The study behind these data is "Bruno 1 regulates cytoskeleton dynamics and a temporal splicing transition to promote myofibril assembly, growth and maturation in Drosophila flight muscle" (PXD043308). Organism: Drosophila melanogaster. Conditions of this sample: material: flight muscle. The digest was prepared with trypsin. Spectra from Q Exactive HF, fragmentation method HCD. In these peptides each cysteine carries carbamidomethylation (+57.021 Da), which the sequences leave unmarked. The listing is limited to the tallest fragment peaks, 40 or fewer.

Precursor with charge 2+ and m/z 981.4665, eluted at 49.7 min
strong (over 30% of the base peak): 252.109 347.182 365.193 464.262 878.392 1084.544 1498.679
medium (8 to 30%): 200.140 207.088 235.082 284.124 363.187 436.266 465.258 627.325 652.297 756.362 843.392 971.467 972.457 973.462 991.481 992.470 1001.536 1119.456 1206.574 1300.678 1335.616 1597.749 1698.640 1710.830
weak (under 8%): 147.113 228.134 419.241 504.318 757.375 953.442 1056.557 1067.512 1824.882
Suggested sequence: HNIVYESQLPEGMTSEK (99%)
Modified residues: none
Chemical formula: C84H132N22O30S
Theoretical neutral mass: 1960.9200 Da
Precursor mass error: -0.8 ppm
Residues the ladder does not order: P10-E11, G12-M13, S15-E16
Peak identities: y1 (147.113); y3 (363.187); y6 (652.297); y8 (878.392); y9 (991.481); y11 (1206.574); y12 (1335.616); y14 (1597.749); y15 (1710.830); y16 (1824.882); b2 (252.109); b3 (365.193); b4 (464.262); b5 (627.325); b6 (756.362); b7 (843.392); b8 (971.467); b9 (1084.544); b13 (1498.679); y9-H2O (973.462); b2-NH3 (235.082); b3-H2O (347.182); b8-H2O (953.442); b9-NH3 (1067.512); a4 (436.266); parent-H2O 2+ (972.457); int. NI-CO (200.140); int. NI (228.134); int. PEG (284.124)